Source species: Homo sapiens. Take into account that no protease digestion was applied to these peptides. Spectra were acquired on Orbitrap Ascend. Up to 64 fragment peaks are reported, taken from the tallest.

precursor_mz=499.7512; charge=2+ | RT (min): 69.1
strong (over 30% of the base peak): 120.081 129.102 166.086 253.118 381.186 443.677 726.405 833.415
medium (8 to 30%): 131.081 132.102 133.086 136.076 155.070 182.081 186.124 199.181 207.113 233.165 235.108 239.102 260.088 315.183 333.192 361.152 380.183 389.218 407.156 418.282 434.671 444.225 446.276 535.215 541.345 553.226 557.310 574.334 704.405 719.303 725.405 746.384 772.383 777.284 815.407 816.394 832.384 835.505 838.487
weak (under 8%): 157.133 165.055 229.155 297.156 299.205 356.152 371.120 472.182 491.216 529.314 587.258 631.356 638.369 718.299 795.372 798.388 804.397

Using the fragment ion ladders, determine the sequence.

Given a precursor m/z of 499.7512 and a charge of 2+, the neutral mass equals 997.488 Da.

Stepping through the y ions from the C-terminus, beginning from water plus a proton (19.018):
y1 166.086: +147.068 = F
y2 253.118: +87.032 = S
y? 553.226: +300.108 = a gap, perhaps H + Y, or N + W
Step from the final y ion to the whole peptide (MH+): 445.27 = residues left unassigned

b series from the N-terminal end, starting value H+ (1.007):
b2 186.124: +185.117 = a gap, perhaps G + K
b3 333.192: +147.068 = F
b4 446.276: +113.084 = L/I
b5 574.334: +128.058 = Q
b6 631.356: +57.022 = G
b7 746.384: +115.028 = D
b8 833.415: +87.031 = S
Taking water and the last b ion from MH+ leaves 147.07 = F

That gives <185.117>FLQGDSF; these steps do not settle the rest. Mass does not tell L from I, so L stands for either.

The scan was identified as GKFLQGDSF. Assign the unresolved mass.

185.117 Da is GK, whose residues add up to 185.116.
Total: 997.487 Da calculated, 997.488 Da from the precursor.

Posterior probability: 99%
Fragment assignments:
immonium F 120.081
y1 166.086
b2 186.124
y2-H2O 235.108
y2 253.118
int(GDS) 260.088
b3-H2O 315.183
b3 333.192
int(FLQ) 389.218
y4-H2O 407.156
a4 418.282
b4 446.276
y5-H2O 535.215
y5 553.226
b5-NH3 557.310
b5 574.334
b6 631.356
b7 746.384
y7-H2O 795.372
b8-H2O 815.407
b8-NH3 816.394
b8 833.415